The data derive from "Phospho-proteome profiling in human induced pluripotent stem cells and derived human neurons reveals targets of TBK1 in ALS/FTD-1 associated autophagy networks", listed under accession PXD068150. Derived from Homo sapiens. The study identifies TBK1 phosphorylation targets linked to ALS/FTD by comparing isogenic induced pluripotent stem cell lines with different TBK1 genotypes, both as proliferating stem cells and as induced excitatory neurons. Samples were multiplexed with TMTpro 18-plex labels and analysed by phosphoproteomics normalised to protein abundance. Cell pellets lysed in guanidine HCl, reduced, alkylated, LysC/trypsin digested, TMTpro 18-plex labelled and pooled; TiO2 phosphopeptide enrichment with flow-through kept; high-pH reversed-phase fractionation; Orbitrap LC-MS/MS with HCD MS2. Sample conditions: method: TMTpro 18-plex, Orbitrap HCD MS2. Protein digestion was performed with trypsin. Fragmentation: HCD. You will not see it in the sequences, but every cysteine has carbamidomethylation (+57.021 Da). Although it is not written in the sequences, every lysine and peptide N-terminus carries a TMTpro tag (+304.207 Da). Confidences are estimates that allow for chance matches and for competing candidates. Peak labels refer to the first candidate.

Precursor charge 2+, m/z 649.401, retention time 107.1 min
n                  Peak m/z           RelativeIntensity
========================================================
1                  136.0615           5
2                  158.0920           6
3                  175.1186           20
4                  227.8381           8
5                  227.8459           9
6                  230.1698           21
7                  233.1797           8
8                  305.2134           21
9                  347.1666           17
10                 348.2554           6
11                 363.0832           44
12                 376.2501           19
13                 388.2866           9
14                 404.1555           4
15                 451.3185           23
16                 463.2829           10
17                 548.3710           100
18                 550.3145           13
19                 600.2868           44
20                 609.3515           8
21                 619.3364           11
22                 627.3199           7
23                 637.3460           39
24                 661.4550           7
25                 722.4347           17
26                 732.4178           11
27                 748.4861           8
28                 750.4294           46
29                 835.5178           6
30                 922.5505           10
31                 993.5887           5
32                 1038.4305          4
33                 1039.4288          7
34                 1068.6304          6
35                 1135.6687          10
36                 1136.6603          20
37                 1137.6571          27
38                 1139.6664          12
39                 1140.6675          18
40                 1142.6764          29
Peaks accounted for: 451.3185 (y1+ +K), 548.3710 (y2+ +P), 661.4550 (y3+ +L), 748.4861 (y4+ +S), 835.5178 (y5+ +S), 922.5505 (y6+ +S), 376.2501 (b1+ +A), 463.2829 (b2+ +S), 550.3145 (b3+ +S), 637.3460 (b4+ +S), 750.4294 (b5+ +L), 619.3364 (b4-H2O+), 732.4178 (b5-H2O+), 348.2554 (a1+), 609.3515 (a4+), 722.4347 (a5+), 305.2134 (whole tag)
ID: ASSSLPK
Conf.: near certain
Monoisotopic mass: 1296.7898 Da; Matched intensity: 51%; Observed mass: 1296.787 Da; Order not shown by the fragments: none